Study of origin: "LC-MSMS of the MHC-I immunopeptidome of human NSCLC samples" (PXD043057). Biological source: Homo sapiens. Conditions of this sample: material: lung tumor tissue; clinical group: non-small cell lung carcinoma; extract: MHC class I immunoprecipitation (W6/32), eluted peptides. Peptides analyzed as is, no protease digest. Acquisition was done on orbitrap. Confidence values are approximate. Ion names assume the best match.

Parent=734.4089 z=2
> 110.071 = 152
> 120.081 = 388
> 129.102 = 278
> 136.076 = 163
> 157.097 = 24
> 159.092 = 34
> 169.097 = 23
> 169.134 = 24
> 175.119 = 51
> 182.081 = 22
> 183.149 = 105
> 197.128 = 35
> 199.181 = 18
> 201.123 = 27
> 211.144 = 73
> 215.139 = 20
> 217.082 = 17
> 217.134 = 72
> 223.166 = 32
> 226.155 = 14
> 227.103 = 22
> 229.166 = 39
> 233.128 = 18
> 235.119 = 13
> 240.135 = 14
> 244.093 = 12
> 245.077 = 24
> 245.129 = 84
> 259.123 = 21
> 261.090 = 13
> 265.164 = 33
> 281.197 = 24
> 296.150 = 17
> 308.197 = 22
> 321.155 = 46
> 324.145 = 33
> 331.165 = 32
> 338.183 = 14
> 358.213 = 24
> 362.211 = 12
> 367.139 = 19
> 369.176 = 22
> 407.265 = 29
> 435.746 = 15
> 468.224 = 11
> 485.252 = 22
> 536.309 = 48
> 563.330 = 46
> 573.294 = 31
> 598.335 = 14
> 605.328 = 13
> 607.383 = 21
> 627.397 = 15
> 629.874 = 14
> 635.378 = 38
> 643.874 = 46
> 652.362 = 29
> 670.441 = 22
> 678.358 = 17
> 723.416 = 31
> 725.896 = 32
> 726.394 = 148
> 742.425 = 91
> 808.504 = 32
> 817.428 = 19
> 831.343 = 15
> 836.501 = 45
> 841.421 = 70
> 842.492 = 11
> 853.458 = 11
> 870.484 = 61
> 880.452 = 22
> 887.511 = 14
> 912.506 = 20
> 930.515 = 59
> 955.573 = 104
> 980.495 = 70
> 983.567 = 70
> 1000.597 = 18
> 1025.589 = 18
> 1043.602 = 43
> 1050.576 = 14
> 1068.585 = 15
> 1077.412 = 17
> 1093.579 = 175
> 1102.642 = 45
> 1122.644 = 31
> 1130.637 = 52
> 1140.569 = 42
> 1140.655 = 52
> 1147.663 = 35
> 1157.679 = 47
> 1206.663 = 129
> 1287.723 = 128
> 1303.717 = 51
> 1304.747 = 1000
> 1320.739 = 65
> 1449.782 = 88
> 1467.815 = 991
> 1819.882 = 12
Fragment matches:
- 182.081: y(1)
- 338.183: y(2)
- 485.252: y(3)
- 598.335: y(4)
- 726.394: y(5)
- 841.421: y(6)
- 1320.739: y(10)
- 245.129: b(2)
- 358.213: b(3)
- 627.397: b(5)
- 742.425: b(6)
- 870.484: b(7)
- 435.746: b(7)^2
- 983.567: b(8)
- 1130.637: b(9)
- 643.874: b(10)^2
- 321.155: y(2)-NH3
- 468.224: y(3)-NH3
- 980.495: y(7)-NH3
- 1093.579: y(8)-NH3
- 1206.663: y(9)-NH3
- 1303.717: y(10)-NH3
- 652.362: y(10)-NH3^2
- 853.458: b(7)-NH3
- 217.134: a(2)
- 842.492: a(7)
- 955.573: a(8)
- 1102.642: a(9)
- 725.896: precursor-NH3^2
- 1467.815: precursor
- 723.416: int PIIRDQ
- 120.081: Imm-F
- 136.076: Imm-Y
Peptide: FPIIRDQIFRY
Est. probability: 99%
Next best: none in contention
Formula: C71H106N18O16; Theoretical neutral mass: 1466.8034 Da; Explained intensity: 48%; Protein match: F-box only protein 3 (FBXO3, Q9UK99); Residues: 261-271; Measured neutral mass: 1466.803 Da; Order not fixed by the main ion series: I4-R5